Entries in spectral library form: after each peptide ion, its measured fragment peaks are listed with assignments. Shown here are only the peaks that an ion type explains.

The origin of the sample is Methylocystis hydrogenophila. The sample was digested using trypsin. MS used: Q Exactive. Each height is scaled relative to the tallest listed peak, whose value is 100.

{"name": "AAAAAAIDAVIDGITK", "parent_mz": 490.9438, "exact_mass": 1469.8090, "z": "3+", "mz_values": [115.087, 129.102, 130.087, 143.082, 143.118, 147.113, 157.134, 159.077, 171.113, 185.129, 185.165, 187.071, 201.124, 213.160, 214.119, 229.118, 230.150, 248.161, 257.161, 272.160, 285.156, 286.139, 300.156, 323.692, 327.202, 328.200, 356.193, 361.247, 371.192, 373.226, 385.206, 387.187, 399.234, 418.267, 427.230, 515.278, 533.294, 540.316, 628.365, 646.377, 655.340, 708.373, 726.378, 745.445, 816.486, 931.507, 1044.598, 1115.622], "intensity_values": [32, 10, 6, 51, 13, 10, 6, 9, 3, 5, 10, 8, 7, 5, 43, 13, 6, 39, 10, 2, 39, 18, 8, 6, 2, 10, 44, 2, 5, 2, 3, 6, 11, 36, 42, 2, 46, 10, 2, 100, 20, 2, 7, 31, 18, 25, 5, 2], "assignment": ["a_2", "y_1-H2O", "y_1-NH3", "b_2", "internal AV-CO", "y_1", "internal AI-CO", "internal DA-CO", "internal AV", "internal AI", "internal VI-CO", "internal DA", "y_4-NH3²⁺", "internal VI", "b_3", "internal ID", "y_2-H2O", "y_2", "a_4", "internal GIT", "b_4", "internal DAV", "internal AID", "y_6²⁺", "internal AAAI", "a_5", "b_5", "y_3", "internal AAID", "y_7²⁺", "internal VIDG", "internal DGIT", "a_6", "y_4", "b_6", "y_5-H2O", "y_5", "b_7", "y_6-H2O", "y_6", "b_8", "b_9-H2O", "b_9", "y_7", "y_8", "y_9", "y_10", "y_11"]}
Conf.: 0.99

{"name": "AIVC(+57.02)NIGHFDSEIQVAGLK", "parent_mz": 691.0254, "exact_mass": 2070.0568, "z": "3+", "mz_values": [147.113, 157.134, 185.128, 195.088, 215.139, 228.134, 243.134, 260.106, 260.197, 275.080, 284.196, 317.218, 388.165, 388.255, 487.323, 615.383, 672.351, 700.862, 728.464, 757.404, 805.917, 814.425, 869.410, 885.434, 885.933, 894.441, 934.968, 935.471, 943.975, 1059.569, 1206.638, 1343.686], "intensity_values": [19, 100, 51, 8, 19, 6, 12, 12, 6, 7, 6, 15, 4, 19, 12, 10, 12, 13, 8, 10, 5, 19, 4, 4, 12, 45, 4, 6, 51, 29, 27, 7], "assignment": ["y_1", "a_2", "b_2", "internal GH", "internal EI-CO", "internal NI", "internal EI", "internal VC(+57.02)", "y_2", "internal C(+57.02)N", "b_3", "y_3", "internal C(+57.02)NI", "y_4", "y_5", "y_6", "y_12²⁺", "y_13²⁺", "y_7", "y_14²⁺", "y_15-NH3²⁺", "y_15²⁺", "b_16-NH3²⁺", "y_16-H2O²⁺", "y_16-NH3²⁺", "y_16²⁺", "y_17-H2O²⁺", "y_17-H2O²⁺ M+1", "y_17²⁺", "y_10", "y_11", "y_12"]}
Conf.: 0.99